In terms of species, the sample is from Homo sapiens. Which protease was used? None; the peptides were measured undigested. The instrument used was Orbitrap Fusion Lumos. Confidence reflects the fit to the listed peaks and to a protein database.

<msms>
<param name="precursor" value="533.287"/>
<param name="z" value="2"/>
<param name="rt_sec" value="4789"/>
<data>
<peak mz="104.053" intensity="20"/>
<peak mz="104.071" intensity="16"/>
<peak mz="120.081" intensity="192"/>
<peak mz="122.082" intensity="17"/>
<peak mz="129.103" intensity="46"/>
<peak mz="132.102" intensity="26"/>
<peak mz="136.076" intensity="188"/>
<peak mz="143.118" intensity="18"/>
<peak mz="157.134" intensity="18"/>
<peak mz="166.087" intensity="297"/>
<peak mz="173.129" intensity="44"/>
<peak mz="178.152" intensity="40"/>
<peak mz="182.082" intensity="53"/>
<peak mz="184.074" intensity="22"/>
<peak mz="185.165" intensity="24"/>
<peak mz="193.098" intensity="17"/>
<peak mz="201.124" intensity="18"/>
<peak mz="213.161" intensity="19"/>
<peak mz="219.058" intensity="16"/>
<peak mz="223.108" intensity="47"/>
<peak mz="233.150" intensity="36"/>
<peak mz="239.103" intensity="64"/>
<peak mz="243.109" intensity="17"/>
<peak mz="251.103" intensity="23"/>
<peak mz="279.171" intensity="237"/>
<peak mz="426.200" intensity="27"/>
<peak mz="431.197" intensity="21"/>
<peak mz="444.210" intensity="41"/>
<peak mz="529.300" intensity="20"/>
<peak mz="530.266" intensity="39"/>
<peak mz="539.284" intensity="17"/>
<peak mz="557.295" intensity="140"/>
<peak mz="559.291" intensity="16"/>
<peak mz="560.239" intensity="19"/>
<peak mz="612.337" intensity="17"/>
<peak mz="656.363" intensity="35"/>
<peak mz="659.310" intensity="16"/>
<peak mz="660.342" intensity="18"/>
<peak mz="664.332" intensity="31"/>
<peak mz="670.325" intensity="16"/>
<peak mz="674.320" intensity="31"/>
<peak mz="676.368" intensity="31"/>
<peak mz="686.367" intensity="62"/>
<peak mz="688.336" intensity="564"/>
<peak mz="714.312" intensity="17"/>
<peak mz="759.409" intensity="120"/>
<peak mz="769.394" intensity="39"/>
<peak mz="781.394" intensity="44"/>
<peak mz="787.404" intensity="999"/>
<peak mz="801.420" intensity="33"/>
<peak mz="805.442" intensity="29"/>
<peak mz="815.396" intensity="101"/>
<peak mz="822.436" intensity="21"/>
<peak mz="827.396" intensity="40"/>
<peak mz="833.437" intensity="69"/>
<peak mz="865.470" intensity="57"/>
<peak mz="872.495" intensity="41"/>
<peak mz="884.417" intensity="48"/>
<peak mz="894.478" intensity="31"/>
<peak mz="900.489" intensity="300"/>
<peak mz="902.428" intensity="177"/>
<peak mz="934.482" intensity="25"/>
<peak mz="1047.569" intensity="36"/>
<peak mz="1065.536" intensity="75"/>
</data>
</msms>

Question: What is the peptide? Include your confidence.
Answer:
1) KEADIMVLF - confident

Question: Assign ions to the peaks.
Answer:
166.09  y1
279.17  y2
444.21  b4
557.30  b5
688.34  b6
787.40  b7
900.49  b8
426.20  b4-H2O
539.28  b5-H2O
670.33  b6-H2O
769.39  b7-H2O
529.30  a5
660.34  a6
759.41  a7
872.50  a8
185.17  internal VL-CO
213.16  internal VL
431.20  internal ADIM
104.05  M immonium
120.08  F immonium

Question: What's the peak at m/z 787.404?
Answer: The identity of the m/z 787.404 peak is b7: the first 7 residues (KEADIMV), charge 1+.

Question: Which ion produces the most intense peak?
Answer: The ion at m/z 787.404 is b7, corresponding to the first 7 residues (KEADIMV), charge 1+.